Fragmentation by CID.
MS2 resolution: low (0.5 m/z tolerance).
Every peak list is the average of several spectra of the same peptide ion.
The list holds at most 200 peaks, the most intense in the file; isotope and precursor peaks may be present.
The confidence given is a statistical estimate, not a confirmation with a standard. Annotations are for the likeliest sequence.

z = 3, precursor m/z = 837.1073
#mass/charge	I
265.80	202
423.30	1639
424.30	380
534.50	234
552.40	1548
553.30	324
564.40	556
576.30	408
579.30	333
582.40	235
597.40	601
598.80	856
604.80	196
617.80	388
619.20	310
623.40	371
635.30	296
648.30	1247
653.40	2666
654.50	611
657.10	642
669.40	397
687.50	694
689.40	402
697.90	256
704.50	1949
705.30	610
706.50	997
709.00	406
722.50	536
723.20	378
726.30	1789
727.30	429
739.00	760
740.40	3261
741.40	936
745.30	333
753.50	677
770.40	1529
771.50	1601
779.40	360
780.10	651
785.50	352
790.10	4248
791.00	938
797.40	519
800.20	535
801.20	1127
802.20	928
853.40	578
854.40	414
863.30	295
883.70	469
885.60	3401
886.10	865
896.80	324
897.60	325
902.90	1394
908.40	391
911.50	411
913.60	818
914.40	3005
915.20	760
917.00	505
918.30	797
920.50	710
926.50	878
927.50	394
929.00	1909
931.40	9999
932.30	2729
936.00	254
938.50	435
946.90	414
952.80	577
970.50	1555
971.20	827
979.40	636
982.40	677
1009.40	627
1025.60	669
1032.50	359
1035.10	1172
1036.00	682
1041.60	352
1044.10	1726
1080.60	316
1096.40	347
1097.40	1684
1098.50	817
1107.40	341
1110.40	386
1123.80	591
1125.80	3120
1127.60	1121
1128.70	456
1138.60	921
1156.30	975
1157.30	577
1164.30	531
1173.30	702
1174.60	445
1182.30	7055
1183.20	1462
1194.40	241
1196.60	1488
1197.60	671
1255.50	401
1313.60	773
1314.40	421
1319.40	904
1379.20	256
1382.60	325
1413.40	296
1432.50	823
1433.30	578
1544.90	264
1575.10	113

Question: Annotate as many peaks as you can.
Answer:
  423.30 y3 +YLK
  552.40 y4 +E
  653.40 y5 +T
  740.40 y6 +S
  853.40 y7 +L
  1196.60 y10 +VDE
  790.10 y14^2+
  669.40 b6
  931.40 b8 +YV
  1127.60 b10 +PV
  885.60 b16^2+
  929.00 b17^2+ +S
  1044.10 b19^2+ +TE
  1125.80 b20^2+ +Y
  1182.30 b21^2+ +L
  914.40 b8-17
  970.50 b18-18^2+
  1035.10 b19-18^2+
  598.80 y10^2+ or b11-18^2+
  648.30 y11^2+ or b12-18^2+
  424.30 y3 iso1
  553.30 y4 iso1
  654.50 y5 iso1
  932.30 b8 iso1
  1128.70 b10 iso1

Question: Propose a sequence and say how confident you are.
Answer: LAELNQYVPVSVVDELSTEYLK (99%)

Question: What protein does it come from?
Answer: Ubiquitin-activating enzyme E1 1 (ptr3, O94609), residues 100 to 121.

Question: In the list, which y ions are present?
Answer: y3, y4, y5, y6, y7, y10 and y14.

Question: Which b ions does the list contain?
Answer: b6, b8, b10, b16, b17, b19, b20 and b21.